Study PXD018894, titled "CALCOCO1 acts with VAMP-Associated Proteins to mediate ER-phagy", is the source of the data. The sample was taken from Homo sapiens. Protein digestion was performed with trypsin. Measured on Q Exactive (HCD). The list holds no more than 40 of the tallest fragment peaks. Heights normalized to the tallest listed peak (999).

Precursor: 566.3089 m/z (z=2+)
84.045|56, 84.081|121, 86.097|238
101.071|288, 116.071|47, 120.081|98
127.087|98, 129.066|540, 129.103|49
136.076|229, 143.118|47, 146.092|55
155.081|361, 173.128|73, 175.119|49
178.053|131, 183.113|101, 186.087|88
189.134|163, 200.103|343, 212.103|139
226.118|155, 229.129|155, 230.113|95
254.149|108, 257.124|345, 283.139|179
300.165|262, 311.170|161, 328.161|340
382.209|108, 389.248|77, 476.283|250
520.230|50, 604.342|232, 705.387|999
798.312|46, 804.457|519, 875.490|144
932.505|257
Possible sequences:
1. GAAGAVTQSLSR[Methyl] 0.85
2. another sequence or form 0.15
Elemental formula: C46H82N16O17; Calculated mass: 1130.6044 Da; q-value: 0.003; Precursor neutral mass: 1130.603 Da
Peak identities:
84.045|56 = Imm-Q-NH3, 84.081|121 = n/a, 86.097|238 = Imm-L/I
101.071|288 = a2, 116.071|47 = n/a, 120.081|98 = n/a
127.087|98 = n/a, 129.066|540 = b2, 129.103|49 = n/a
136.076|229 = n/a, 143.118|47 = n/a, 146.092|55 = n/a
155.081|361 = n/a, 173.128|73 = n/a, 175.119|49 = n/a
178.053|131 = n/a, 183.113|101 = n/a, 186.087|88 = n/a
189.134|163 = y1, 200.103|343 = b3, 212.103|139 = internal TQ-H2O
226.118|155 = n/a, 229.129|155 = a4, 230.113|95 = internal TQ
254.149|108 = n/a, 257.124|345 = b4, 283.139|179 = n/a
300.165|262 = a5, 311.170|161 = n/a, 328.161|340 = b5
382.209|108 = n/a, 389.248|77 = y3, 476.283|250 = y4
520.230|50 = n/a, 604.342|232 = y5, 705.387|999 = y6
798.312|46 = n/a, 804.457|519 = y7, 875.490|144 = y8
932.505|257 = y9